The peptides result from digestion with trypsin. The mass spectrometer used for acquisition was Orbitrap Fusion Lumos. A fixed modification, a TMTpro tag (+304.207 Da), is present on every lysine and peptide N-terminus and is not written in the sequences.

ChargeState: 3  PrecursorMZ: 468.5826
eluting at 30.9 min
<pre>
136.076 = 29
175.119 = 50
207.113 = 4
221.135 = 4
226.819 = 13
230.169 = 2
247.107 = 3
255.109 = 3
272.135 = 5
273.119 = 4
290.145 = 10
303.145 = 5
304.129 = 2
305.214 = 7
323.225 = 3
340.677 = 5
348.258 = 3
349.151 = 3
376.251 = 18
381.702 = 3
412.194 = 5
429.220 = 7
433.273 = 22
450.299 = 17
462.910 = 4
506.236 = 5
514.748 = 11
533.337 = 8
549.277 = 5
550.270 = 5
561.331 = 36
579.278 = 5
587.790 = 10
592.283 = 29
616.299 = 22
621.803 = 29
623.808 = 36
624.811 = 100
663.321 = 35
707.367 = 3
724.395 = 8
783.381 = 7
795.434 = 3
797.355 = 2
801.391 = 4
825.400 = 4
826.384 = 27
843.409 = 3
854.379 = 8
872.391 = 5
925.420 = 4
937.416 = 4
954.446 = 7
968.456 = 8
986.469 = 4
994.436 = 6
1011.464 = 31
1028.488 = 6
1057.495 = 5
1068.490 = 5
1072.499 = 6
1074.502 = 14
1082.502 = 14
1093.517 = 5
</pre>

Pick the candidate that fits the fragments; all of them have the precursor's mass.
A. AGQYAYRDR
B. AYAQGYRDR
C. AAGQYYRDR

Best fit: A
How many b and y ions does each candidate match? 11 for A, 6 for B and 6 for C.

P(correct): 99%
Peaks accounted for:
175.119  y1
290.145  y2
340.677  y5^2
843.409  y6
1028.488  y8
514.748  y8^2
376.251  b1
433.273  b2
561.331  b3
724.395  b4
795.434  b5
272.135  y2-H2O
273.119  y2-NH3
429.220  y3-NH3
592.283  y4-NH3
663.321  y5-NH3
825.400  y6-H2O
826.384  y6-NH3
954.446  y7-NH3
1011.464  y8-NH3
506.236  y8-NH3^2
707.367  b4-NH3
348.258  a1
533.337  a3
462.910  precursor-NH3^3
349.151  int GQY
136.076  imm(Y)
305.214  intact tag